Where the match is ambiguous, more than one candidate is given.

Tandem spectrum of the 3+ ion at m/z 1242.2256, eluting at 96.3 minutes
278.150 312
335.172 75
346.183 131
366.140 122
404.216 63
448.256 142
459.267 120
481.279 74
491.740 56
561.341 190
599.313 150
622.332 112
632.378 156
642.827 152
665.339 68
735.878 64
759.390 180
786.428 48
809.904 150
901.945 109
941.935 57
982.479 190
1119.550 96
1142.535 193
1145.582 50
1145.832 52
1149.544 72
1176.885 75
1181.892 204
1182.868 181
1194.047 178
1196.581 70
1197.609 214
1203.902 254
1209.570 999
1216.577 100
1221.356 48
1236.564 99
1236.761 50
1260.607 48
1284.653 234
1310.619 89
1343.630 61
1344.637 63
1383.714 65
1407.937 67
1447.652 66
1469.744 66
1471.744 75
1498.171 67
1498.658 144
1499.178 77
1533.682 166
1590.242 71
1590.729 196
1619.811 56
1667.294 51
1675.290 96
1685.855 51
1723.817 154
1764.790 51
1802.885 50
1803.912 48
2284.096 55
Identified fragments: 346.183 is y3 +GNR | 459.267 is y4 +I | 622.332 is y5 +Y | 759.390 is y6 +H | 1197.609 is y10 | 599.313 is y10++ | 1284.653 is y11 +S | 642.827 is y11++ | 1383.714 is y12 +V | 1685.855 is y15 +SNT | 2284.096 is y20 | 1142.535 is y20++ | 1447.652 is y25++ | 1498.171 is y26++ +T | 1533.682 is y27++ +A | 1590.242 is y28++ +L | 1675.290 is y30++ +GL | 1723.817 is y31++ +P | 1149.544 is y31+++ | 1181.892 is y32+++ +P | 278.150 is b3-H3PO4 | 335.172 is b4-H3PO4 | 448.256 is b5-H3PO4 | 561.341 is b6-H3PO4 | 632.378 is b7-H3PO4 | 1196.581 is b12-H3PO4 | 1343.630 is b13-H3PO4 | 1209.570 is precursor-H3PO4+++ | 1236.564 is precursor-NH3+++ | 1344.637 is b13-H3PO4 13C
What it could be:
1. T(+79.97)PPGLLATC(+57.02)DTSFPENEESNTVSPQNVHYIGNR | 99%
Calculated monoisotopic mass: 3723.6512 Da; Mass error: +1.0 ppm; Bonds covered: 16 of 32; Measured neutral mass: 3723.655 Da

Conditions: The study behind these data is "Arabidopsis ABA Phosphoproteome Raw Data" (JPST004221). The sample was prepared from Arabidopsis thaliana. Conditions of this sample: strain: Col-0; genotype: wild type; material: shoot; treatment: abscisic acid (ABA); dose: 50 µM; time: 90 min; extract: phosphopeptide enrichment (HAMMOC). Proteolysis was carried out with trypsin. MS instrument: Q Exactive | fragmentation: HCD.